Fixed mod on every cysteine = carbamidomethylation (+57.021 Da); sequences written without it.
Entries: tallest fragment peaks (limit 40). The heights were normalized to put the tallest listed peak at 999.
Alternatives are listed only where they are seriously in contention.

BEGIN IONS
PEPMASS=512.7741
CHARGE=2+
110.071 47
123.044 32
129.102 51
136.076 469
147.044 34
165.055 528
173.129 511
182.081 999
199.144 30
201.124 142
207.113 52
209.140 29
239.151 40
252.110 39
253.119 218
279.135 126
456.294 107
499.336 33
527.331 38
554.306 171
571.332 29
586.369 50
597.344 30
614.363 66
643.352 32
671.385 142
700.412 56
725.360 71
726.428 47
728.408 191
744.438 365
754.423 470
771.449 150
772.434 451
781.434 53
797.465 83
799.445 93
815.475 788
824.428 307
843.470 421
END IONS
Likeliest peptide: SIVRASGTAY
Confidence in the match: confident, 99%
Modifications: none
Calculated monoisotopic mass: 1023.5349 Da
Bond coverage: 8 of 9
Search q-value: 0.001
From protein: Dolichyl-diphosphooligosaccharide--protein glycosyltransferase 48 kDa subunit (ostb-1, P45971)
Location: 191-200
Taxon: Caenorhabditis elegans
Neutral mass: 1023.534 Da
Order taken from the database: S1-I2
Interpreted peaks: 136.076 immonium Y; 173.129 a2; 182.081 y1; 201.124 b2; 253.119 y2; 456.294 b4; 499.336 a5; 527.331 b5; 586.369 a6; 614.363 b6; 671.385 b7; 725.360 y7; 744.438 a8; 754.423 b8-H2O; 772.434 b8; 815.475 a9; 824.428 y8; 843.470 b9

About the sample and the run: Source species: Caenorhabditis elegans. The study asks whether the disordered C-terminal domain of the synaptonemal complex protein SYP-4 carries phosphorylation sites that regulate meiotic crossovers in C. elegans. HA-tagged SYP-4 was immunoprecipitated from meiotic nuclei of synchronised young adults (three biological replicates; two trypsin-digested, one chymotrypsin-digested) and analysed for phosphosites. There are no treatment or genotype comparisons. The sample: strain: syp-4::ha(ie29); gfp::cosa-1(meIs8); genotype: HA-tagged SYP-4, GFP-tagged COSA-1; material: meiotic nuclei from germline; time: young adult (48 hours after L1); medium: peptone-enriched nematode growth medium with E. coli OP50; treatment: bait: anti-HA antibody (SYP-4::HA); extract: anti-HA immunoprecipitation, in-gel digestion. Peptides were produced with chymotrypsin as the protease.